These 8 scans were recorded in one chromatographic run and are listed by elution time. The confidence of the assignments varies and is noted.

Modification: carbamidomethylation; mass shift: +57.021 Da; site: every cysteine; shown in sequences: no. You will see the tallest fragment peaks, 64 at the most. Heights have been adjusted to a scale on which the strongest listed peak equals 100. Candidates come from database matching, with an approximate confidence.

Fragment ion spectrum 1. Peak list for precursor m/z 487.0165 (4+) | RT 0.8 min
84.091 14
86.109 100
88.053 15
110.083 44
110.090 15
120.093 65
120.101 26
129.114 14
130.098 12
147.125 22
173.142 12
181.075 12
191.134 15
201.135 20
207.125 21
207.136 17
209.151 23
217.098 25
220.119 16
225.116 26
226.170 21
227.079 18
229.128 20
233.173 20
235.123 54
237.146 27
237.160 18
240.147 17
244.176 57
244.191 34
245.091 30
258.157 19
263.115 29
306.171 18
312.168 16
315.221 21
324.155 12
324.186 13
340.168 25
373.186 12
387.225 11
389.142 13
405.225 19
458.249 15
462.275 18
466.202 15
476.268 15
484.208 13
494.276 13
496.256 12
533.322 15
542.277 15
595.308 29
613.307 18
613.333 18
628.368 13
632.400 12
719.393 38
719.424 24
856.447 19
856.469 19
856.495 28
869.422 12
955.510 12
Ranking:
1) KDLGSLDFIVHSVAFAPK with an M+1 precursor: about even
2) QDLGSLDFIVHSVAFAPK with an M+1 precursor: less likely
Another sequence also explains some of the peaks.
Annotated peaks for the leading candidate:
y2: 244.176
y7: 719.424
y8: 856.469
y4: 462.275
b11 2+: 613.333
y5: 533.322
y9: 955.510
y6: 632.400

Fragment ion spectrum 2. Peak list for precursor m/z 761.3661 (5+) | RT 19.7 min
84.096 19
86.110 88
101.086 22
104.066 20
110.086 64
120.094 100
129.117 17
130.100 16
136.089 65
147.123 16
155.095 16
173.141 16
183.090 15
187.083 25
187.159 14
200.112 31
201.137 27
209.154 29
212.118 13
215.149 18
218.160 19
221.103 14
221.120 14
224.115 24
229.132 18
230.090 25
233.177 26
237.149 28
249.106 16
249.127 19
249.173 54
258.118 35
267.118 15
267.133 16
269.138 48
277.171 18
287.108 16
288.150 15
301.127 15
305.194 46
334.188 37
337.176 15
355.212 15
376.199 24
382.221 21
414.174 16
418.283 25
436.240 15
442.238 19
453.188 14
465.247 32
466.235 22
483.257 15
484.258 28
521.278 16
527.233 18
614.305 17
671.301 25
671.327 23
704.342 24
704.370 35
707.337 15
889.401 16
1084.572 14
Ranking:
1) QASITMGPSGN[Deamidated]GGAAGAFLDAALAQHVFNSANAGNDLSAK: less likely
2) QASITMGPSGNGGAAGAFLDAALAQHVFNSANAGNDLSAK with an M+1 precursor: less likely
Annotated peaks for the leading candidate:
y3: 305.194
y7: 704.370
b5-NH3: 484.258
y4: 418.283
y14 2+: 704.342
b7-H2O: 671.327
b4-H2O: 382.221
b6-H2O: 614.305
y3-NH3: 288.150
b5-H2O: 483.257

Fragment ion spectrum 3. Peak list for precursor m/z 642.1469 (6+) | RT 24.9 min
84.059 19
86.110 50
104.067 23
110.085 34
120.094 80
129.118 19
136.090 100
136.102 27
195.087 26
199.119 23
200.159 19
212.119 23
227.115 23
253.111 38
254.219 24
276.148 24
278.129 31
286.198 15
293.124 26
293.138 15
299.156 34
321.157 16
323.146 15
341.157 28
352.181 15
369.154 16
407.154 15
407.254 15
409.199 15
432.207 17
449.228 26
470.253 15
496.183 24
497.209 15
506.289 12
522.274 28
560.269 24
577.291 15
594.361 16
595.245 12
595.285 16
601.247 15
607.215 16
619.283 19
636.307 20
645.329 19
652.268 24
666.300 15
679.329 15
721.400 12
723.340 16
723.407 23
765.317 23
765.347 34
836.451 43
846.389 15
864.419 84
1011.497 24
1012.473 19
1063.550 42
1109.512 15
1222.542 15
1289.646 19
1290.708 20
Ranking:
1) IGVHDNEVFQTLYYEAMM[Oxidation]TGQNPENLIEQYRK with an M+1 precursor: about even
2) IGVHDNEVFQTLYYEAM[Oxidation]MTGQNPENLIEQYRK with an M+1 precursor: less likely
3) IGVHDNEVFQTLYYEAM[Oxidation]MTGQN[Deamidated]PENLIEQYRK: less likely
Annotated peaks for the leading candidate:
b8: 864.419
y6: 836.451
y8: 1063.550
b7: 765.347
b5: 522.274
internal HDNE: 496.183
b9: 1011.497
y5: 723.407
b6: 636.307
b6-NH3: 619.283
y10 2+: 645.329
y10: 1289.646
y18 3+: 723.340
b4: 407.254
internal ENLI: 470.253
b8-H2O: 846.389
y2-NH3: 286.198
y4-NH3: 577.291
b21 2+: 1222.542

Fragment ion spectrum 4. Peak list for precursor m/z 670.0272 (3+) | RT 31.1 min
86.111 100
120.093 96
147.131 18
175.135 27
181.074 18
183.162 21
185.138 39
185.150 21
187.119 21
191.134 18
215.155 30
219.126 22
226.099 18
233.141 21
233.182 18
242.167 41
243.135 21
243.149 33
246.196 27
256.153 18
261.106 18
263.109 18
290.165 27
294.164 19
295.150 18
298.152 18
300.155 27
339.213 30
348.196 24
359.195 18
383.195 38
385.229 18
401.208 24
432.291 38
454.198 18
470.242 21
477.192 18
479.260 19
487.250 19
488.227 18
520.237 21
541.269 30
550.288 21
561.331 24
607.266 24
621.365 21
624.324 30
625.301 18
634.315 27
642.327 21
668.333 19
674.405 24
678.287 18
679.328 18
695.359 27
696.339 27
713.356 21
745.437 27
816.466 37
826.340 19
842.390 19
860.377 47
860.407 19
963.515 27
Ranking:
1) LQNNATAM[Oxidation]LAFAALESVVK with an M+1 precursor: almost certain
Annotated peaks:
y4: 432.291
y8: 816.466
b6-H2O: 624.324
b5: 541.269
b7-H2O: 695.359
b7-NH3: 696.339
y7: 745.437
y9: 963.515
internal ALES: 401.208
y5: 561.331
y6: 674.405
b7: 713.356
b4: 470.242
b6: 642.327
b8: 860.407
b8-H2O: 842.390
b6-NH3: 625.301

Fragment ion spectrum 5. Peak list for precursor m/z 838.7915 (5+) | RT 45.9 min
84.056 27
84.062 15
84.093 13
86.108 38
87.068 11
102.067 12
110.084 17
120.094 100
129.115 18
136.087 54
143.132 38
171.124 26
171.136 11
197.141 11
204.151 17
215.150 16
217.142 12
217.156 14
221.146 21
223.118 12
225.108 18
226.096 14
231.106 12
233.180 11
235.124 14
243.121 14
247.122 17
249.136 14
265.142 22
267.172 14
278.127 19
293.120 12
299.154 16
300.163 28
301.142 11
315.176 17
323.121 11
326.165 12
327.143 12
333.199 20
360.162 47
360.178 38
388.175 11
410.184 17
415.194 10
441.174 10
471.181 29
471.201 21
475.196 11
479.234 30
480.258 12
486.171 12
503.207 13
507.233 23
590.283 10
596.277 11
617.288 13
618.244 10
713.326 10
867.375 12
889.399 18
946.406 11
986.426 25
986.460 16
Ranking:
1) AVEYYDKNEAGTLSYHSLSGDTETFLAIQPFDFFEGK: about even
Annotated peaks:
b3: 300.163
y7: 889.399
y3-H2O: 315.176
y8: 986.460
y4: 480.258

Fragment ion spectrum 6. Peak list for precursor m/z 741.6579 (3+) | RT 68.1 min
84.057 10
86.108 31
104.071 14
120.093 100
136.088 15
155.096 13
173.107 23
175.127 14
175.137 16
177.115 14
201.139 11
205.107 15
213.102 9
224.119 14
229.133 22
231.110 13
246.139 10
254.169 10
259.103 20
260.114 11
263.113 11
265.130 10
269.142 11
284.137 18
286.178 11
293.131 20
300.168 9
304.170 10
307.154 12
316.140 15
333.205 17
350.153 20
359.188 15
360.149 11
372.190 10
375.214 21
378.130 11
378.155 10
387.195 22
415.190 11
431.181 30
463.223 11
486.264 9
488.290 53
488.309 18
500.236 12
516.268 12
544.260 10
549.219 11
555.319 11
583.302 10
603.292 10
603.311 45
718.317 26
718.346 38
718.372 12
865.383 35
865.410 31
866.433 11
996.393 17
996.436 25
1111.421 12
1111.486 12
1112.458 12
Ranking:
1) ATEEIYEGFADMFDDLAER with an M+1 precursor: highly likely
Annotated peaks:
y4: 488.290
y5: 603.311
y6: 718.346
y7: 865.410
b4: 431.181
y8: 996.436
y3: 375.214
b3-H2O: 284.137
y1: 175.127
b10: 1111.486
a5: 516.268
internal FDD: 378.130
internal DDLA: 415.190
internal IYEG: 463.223
b5: 544.260
y2: 304.170

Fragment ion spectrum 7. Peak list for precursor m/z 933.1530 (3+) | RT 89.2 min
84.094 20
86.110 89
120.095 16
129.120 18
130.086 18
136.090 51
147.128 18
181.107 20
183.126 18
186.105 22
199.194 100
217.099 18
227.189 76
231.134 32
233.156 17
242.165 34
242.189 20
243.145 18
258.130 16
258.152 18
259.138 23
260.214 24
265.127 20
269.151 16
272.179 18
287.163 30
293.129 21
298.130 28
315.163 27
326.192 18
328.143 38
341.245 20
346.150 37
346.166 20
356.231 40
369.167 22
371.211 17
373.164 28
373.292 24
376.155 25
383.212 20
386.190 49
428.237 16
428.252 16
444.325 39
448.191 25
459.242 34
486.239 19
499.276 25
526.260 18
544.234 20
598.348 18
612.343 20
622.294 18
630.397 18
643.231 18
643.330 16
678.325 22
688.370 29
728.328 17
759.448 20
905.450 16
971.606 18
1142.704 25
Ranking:
1) LLEFNADTPTM[Oxidation]LYETAVIQ[Deamidated]WALLK: more likely than not
2) LLEFNADTPTM[Oxidation]LYETAVIQWALLK with an M+1 precursor: less likely
3) LLEFN[Deamidated]ADTPTM[Oxidation]LYETAVIQWALLK: less likely
The 1 Da shift has two readings: isotope or deamidation.
Annotated peaks for the leading candidate:
b3: 356.231
y4: 444.325
b6: 688.370
y3: 373.292
y2-H2O: 242.189
y6: 759.448
y5: 630.397
y8: 971.606
y1-NH3: 130.086
y7-NH3 2+: 428.252

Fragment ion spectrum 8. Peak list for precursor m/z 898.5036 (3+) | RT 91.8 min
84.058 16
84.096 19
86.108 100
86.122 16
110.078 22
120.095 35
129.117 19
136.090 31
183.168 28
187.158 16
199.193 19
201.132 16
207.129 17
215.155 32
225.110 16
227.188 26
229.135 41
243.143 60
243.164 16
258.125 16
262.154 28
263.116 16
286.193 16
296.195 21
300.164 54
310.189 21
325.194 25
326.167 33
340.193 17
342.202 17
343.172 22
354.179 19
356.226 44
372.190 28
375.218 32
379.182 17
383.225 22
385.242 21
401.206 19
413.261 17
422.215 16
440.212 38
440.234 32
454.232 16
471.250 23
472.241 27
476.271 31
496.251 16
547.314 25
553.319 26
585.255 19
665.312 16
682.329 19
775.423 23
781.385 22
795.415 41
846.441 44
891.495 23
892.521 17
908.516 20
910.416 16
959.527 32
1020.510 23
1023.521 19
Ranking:
1) IDPLNDIEIIELELILADIATLDK with an M+1 precursor: highly likely
Annotated peaks:
y8: 846.441
b3: 326.167
y9: 959.527
y3: 375.218
y4: 476.271
b5: 553.319
y5: 547.314
y7: 775.423
y9-H2O 2+: 471.250
b7: 781.385
b9: 1023.521
prec-NH3 3+: 892.521
b8: 910.416

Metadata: Sample details: organism: Helicobacter pylori. The proteins underwent trypsin digestion.